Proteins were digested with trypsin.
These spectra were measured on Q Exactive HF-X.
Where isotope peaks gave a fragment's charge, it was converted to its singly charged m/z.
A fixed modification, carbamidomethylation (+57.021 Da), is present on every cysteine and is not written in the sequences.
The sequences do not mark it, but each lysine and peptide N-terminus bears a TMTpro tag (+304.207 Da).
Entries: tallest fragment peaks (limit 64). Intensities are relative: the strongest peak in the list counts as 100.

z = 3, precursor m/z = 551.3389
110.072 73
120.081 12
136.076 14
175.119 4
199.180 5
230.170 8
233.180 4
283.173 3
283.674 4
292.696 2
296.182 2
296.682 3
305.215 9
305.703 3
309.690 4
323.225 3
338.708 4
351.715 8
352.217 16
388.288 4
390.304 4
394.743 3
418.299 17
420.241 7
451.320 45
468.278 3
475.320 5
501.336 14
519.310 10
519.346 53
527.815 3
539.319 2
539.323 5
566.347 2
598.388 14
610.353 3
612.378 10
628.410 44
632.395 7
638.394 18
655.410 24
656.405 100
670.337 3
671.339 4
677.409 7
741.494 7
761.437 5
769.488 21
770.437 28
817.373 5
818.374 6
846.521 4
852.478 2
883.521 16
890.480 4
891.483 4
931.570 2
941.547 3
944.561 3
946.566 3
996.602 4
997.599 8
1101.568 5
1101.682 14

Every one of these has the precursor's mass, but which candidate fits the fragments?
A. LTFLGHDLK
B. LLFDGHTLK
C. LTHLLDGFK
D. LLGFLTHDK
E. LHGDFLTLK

It is C, LTHLLDGFK. Counting the matched b and y ions gives 3 for A, 2 for B, 12 for C, 4 for D and 3 for E.

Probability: 0.99
Assignments: 656.405 is b3, 110.072 is imm(H), 519.346 is b2, 451.320 is y1, 628.410 is a3, 770.437 is y4, 655.410 is y3, 769.488 is b4, 638.394 is b3-H2O, 418.299 is b1, 883.521 is y5, 598.388 is y2, 501.336 is b2-H2O, 120.081 is imm(F), 305.215 is tag ion, 997.599 is b6, 741.494 is a4, 996.602 is y6, 390.304 is a1, 527.815 is b7++